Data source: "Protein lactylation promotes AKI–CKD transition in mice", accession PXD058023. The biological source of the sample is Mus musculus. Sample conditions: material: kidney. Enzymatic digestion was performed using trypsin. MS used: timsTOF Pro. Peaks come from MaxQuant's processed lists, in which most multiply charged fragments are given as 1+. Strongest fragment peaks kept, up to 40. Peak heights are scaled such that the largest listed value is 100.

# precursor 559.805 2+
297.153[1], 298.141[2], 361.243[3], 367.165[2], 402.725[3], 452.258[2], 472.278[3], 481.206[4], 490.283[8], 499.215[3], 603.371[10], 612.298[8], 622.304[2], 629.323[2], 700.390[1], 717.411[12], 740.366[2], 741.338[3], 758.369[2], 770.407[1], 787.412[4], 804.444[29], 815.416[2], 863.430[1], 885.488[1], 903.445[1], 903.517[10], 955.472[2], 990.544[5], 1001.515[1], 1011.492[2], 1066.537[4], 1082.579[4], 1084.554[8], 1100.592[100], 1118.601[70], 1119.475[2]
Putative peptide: QSVSNLEK(+86.04)K, 0.90
Formula: C47H83N13O18 | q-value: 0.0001 | Source protein: Myosin-9 (Myh9, Q8VDD5) | Protein positions: 1434-1442 | Taxon: Mus musculus | Measured neutral mass: 1117.595 Da | Residues the ladder does not order: K8-K9
Labelled peaks:
297.153	b3-H2O
298.141	b3-NH3
361.243	y2
402.725	y6^2+
452.258	y7^2+
472.278	y3-H2O
490.283	y3
499.215	b5-NH3
603.371	y4
612.298	b6-NH3
629.323	b6
700.390	y5-NH3
717.411	y5
741.338	b7-NH3
758.369	b7
787.412	y6-NH3
804.444	y6
903.517	y7
955.472	b8-NH3
990.544	y8
1118.601	p